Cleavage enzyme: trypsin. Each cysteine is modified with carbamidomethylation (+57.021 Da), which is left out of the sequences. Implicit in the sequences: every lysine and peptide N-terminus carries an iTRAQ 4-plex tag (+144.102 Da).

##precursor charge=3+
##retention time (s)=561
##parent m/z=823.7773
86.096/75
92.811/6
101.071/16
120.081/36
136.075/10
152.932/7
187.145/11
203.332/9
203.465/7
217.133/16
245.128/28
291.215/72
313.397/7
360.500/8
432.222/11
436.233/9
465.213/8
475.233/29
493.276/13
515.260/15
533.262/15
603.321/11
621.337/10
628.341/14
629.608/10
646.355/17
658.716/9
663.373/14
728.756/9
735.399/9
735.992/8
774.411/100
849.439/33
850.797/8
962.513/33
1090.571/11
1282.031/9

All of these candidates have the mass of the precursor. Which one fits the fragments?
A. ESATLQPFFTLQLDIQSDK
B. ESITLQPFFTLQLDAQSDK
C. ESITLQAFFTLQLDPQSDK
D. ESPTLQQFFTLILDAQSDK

A, ESATLQPFFTLQLDIQSDK. Matched b and y ions stand at 10 for A, 3 for B, 3 for C and 3 for D.

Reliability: very high
Ion assignments:
774.411: b6
86.096: Imm-L/I
291.215: y1
120.081: Imm-F
849.439: y6
962.513: y7
245.128: int PF
646.355: b5
217.133: int PF-CO
101.071: Imm-Q
533.262: b4
515.260: b4-H2O
628.341: b5-H2O
493.276: y3
432.222: b3
1090.571: y8
603.321: y4-H2O
621.337: y4